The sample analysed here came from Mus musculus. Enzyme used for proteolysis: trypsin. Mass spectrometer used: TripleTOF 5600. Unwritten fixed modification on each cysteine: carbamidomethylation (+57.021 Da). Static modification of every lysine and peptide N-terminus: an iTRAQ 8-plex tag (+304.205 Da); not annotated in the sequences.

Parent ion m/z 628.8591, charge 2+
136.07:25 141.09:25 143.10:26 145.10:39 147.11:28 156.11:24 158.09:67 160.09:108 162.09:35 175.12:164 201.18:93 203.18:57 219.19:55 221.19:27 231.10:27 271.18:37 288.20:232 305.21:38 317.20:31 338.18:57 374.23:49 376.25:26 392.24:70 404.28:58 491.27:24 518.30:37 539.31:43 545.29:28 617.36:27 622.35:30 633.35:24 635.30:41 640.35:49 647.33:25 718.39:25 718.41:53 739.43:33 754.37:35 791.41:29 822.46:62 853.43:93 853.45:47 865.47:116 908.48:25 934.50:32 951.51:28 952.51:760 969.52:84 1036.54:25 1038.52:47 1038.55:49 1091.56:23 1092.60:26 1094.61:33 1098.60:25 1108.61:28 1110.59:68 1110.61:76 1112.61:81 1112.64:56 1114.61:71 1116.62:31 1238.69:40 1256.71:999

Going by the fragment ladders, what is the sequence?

Precursor: m/z 628.8591; charge: 2+; neutral mass: 1255.704 Da.

The y series goes from the C-terminus, and its starting value is water plus a proton (19.018):
y1 175.12: +156.10 = R
y2 288.20: +113.08 = L/I
y4 518.30: +230.10 = a mass that would fit E + T, or M + V
y5 617.36: +99.06 = V
y6 718.41: +101.05 = T
y7 865.47: +147.06 = F
From the final y ion to the whole peptide (MH+): 391.24 = S with the terminal +304.21

b series, read from the N-terminus, beginning at a proton (1.007):
b1 392.24: +391.23 = S with the terminal +304.21
b2 539.31: +147.07 = F
b3 640.35: +101.04 = T
b4 739.43: +99.08 = V
b6 969.52: +230.09 = a mass that would fit E + T, or M + V
How far from the last b ion to MH+ minus water? 269.18 = a mass that would fit L/I + R

Sequence with mass gaps: SFTV<230.09>LR. L is written for L/I.

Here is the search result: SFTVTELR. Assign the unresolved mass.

TE weighs 230.090, for the gap of 230.09.
The peptide's calculated mass is 1255.708 Da.

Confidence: secure, 99%
Identified fragments: 158.09 y1-NH3; 175.12 y1; 271.18 y2-NH3; 288.20 y2; 305.21 intact tag; 392.24 b1; 518.30 y4; 539.31 b2; 617.36 y5; 622.35 b3-H2O; 640.35 b3; 718.41 y6; 739.43 b4; 822.46 b5-H2O; 865.47 y7; 951.51 b6-H2O; 969.52 b6; 1256.71 parent